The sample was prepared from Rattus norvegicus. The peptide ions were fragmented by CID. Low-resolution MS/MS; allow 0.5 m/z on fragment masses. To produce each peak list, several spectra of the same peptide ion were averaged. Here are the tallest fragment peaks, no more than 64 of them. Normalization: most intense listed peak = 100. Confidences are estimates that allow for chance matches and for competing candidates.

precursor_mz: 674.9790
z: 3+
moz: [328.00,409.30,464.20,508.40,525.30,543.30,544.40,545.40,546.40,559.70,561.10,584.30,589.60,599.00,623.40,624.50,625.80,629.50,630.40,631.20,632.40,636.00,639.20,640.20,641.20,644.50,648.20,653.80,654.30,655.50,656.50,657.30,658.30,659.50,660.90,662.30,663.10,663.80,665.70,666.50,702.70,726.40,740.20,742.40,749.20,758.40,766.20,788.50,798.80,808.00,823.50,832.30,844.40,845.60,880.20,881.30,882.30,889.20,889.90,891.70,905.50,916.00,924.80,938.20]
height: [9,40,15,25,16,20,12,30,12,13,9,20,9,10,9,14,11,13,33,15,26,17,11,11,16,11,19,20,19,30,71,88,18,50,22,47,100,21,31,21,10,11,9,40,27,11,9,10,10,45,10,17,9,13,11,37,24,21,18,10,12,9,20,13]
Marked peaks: 409.30 -> y3+ +FSR; 508.40 -> y4+ +V; 655.50 -> y5+ +F; 905.50 -> y7+ +YS; 891.70 -> y16++; 584.30 -> b5+; 758.40 -> b14++; 808.00 -> b15++ +V; 881.30 -> b16++ +F; 623.40 -> b6-H2O+; 742.40 -> y6+ or b7+
Hits:
#1 LQNLDGTCADSYSFVFSR (confident)
Mods: none | From protein: Retinol-binding protein 4 (Rbp4, P04916) | Residues: 140-157